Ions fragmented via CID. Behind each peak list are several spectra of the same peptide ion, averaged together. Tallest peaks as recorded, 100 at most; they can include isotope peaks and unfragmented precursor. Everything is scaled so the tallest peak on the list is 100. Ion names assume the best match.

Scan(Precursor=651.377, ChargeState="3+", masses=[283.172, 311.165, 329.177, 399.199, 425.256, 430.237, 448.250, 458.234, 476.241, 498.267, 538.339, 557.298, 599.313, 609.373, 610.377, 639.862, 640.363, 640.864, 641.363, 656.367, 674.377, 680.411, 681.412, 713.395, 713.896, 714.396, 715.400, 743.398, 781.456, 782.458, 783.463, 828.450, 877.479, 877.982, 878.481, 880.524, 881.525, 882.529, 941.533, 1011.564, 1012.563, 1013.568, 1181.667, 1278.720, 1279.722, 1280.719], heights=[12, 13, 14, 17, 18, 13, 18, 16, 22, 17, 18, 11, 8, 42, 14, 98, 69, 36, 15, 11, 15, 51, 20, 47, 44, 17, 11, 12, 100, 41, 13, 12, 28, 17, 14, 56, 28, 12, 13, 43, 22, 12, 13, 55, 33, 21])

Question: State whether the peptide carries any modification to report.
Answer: No, none.

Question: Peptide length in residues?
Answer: 19 residues.

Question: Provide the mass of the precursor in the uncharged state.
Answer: 1951.109 Da, found by subtracting 1.00728 from the m/z and multiplying the difference by 3.

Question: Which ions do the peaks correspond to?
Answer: 425.26 [y3 +LHR], 538.34 [y4 +L], 609.37 [y5 +A], 680.41 [y6 +A], 781.46 [y7 +T], 880.52 [y8 +V], 1011.56 [y9 +M], 1181.67 [y11 +GL], 1278.72 [y12 +P], 639.86 [y12(2+)], 713.40 [y13(2+) +F], 877.48 [y17(2+)], 674.38 [b7], 828.45 [b9 +PG], 941.53 [b10 +L], 656.37 [b7-H2O], 329.18 [int GGTL], 399.20 [int PGLM], 498.27 [int PGLMV], 599.31 [int PGLMVT], 610.38 [y5 iso1], 640.36 [y12(2+) iso1], 640.86 [y12(2+) iso2], 641.36 [y12(2+) iso3], 681.41 [y6 iso1], 713.90 [y13(2+) iso1], 714.40 [y13(2+) iso2], 782.46 [y7 iso1], 783.46 [y7 iso2], 877.98 [y17(2+) iso1], 878.48 [y17(2+) iso2], 881.53 [y8 iso1], 882.53 [y8 iso2], 1012.56 [y9 iso1], 1013.57 [y9 iso2], 1279.72 [y12 iso1], 1280.72 [y12 iso2]

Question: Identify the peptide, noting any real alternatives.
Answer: VVGGTLFPGLMVTAALLHR, probability 99%